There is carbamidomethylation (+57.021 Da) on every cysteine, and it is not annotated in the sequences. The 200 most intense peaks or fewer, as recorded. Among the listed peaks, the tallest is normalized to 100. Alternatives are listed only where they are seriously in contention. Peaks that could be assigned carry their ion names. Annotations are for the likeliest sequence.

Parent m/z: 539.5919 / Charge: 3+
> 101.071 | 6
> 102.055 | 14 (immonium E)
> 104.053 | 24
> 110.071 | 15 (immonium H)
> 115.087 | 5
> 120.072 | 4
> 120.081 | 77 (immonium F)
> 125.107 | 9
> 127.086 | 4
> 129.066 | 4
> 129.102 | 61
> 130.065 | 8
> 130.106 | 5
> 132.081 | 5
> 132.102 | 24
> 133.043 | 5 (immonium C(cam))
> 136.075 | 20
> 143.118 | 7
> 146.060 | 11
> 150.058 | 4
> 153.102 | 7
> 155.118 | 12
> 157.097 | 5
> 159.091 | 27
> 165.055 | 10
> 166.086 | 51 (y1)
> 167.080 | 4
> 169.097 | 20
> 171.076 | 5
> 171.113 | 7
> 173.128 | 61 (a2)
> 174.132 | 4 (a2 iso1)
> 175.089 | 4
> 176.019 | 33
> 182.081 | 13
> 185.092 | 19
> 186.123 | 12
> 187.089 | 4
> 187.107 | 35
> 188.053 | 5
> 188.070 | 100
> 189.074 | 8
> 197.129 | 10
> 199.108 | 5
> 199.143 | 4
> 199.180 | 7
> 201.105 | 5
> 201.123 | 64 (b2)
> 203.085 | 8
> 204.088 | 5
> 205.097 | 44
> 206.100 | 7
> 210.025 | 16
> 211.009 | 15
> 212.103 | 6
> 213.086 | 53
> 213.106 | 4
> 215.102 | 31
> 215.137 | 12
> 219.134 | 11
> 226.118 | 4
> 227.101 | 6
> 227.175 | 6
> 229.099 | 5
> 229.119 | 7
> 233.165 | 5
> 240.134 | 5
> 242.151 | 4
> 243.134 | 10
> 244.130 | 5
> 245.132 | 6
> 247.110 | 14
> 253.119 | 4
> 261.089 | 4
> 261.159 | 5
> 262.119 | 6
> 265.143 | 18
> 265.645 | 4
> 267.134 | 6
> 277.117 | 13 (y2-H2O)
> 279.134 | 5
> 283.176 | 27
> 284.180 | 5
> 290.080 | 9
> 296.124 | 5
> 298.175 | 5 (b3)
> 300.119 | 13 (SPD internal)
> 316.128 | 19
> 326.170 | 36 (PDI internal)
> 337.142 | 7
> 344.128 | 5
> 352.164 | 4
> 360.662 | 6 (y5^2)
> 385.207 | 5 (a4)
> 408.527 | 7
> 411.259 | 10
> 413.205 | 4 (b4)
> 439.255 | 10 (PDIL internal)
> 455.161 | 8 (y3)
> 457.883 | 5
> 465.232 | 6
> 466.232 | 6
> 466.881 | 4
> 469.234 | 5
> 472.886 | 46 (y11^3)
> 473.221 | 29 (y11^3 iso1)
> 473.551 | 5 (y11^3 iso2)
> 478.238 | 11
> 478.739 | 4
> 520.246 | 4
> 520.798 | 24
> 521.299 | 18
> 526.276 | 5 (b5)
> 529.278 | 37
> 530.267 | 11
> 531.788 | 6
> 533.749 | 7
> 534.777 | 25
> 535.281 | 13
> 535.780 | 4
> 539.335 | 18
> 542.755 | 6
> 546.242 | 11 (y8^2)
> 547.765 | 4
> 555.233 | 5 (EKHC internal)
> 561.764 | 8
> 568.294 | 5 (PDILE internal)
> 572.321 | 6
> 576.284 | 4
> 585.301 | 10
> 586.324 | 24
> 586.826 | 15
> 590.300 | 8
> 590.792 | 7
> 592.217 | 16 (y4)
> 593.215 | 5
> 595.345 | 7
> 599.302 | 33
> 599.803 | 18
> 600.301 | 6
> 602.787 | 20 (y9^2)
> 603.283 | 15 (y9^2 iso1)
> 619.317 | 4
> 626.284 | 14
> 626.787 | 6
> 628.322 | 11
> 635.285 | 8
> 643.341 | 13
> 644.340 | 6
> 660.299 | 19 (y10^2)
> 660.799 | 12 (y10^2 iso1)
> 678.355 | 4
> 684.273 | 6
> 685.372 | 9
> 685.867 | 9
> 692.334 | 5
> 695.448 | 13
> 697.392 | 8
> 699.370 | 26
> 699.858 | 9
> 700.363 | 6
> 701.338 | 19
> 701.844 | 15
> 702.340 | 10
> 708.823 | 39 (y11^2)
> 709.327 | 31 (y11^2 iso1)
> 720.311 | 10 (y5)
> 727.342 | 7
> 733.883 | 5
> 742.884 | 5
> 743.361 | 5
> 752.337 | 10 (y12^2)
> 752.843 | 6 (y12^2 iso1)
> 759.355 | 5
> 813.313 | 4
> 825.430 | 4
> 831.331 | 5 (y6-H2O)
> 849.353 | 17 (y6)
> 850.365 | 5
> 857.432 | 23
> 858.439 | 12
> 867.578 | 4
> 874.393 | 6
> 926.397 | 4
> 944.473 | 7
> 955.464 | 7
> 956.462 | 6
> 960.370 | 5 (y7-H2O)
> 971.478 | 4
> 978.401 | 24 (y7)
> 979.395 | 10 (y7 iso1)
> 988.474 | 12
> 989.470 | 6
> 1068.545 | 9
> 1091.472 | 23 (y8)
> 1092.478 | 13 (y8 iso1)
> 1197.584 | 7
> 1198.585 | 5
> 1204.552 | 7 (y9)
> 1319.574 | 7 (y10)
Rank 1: LSPDILEEKHCEF - 0.99
PTMs: only the fixed ones
Backbone bonds with an ion: 11 of 12
Protein match: Atlastin-3 (ATL3, Q6DD88)
Neutral mass: 1615.754 Da

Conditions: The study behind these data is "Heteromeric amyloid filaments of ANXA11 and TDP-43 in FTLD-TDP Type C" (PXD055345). Origin (species): Homo sapiens. Digested with chymotrypsin. The fragmentation method was HCD, and the measurements were made on Q Exactive Plus.